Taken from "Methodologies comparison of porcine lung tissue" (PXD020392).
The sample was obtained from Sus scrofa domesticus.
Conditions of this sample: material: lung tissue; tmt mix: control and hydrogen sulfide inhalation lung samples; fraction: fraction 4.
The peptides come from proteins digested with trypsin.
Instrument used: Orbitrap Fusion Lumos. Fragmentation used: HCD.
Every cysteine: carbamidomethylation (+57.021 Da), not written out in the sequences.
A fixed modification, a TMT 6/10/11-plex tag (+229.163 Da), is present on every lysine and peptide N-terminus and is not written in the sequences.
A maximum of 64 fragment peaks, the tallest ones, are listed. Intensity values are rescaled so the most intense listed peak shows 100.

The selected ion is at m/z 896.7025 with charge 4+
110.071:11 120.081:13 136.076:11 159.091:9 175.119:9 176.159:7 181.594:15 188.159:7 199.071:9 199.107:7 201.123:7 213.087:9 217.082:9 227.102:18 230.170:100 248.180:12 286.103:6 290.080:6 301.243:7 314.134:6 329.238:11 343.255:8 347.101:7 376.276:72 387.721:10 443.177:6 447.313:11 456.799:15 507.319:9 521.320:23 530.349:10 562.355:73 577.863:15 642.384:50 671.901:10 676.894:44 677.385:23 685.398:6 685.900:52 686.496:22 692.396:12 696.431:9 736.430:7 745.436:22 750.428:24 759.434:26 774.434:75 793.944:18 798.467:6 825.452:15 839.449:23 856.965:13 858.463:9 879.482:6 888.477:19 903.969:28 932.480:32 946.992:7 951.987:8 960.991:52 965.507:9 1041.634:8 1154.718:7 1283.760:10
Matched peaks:
230.170,whole tag
774.434,y4
562.355,y2
376.276,y1
685.900,b8^2
960.991,b13^2
642.384,b7^2
676.894,b8-H2O^2
932.480,b12^2
903.969,b11^2
759.434,b9^2
750.428,b9-H2O^2
839.449,b10^2
521.320,b5^2
677.385,y3
686.496,b2
888.477,y5
227.102,int PE
456.799,b4^2
577.863,b6^2
120.081,imm(F)
329.238,b1
1283.760,b7
387.721,y4^2
217.082,int ES
159.091,imm(W)
213.087,int PD
199.071,int ES-H2O
1041.634,b5
951.987,b13-H2O^2
1154.718,b6
347.101,int CEG
199.107,int PE-CO
301.243,a1
290.080,int CE
Hits: {"VKPEELESFCEGGMLDSDTLNPDWK": "confident, 99%"}
Mods: only the fixed ones
Theoretical neutral mass: 3582.7831 Da
Share of listed intensity explained: 76%
Cleavages seen: 17 of 24
Observed mass: 3582.781 Da
Residues the ladder does not order: P3-E4, M14-L20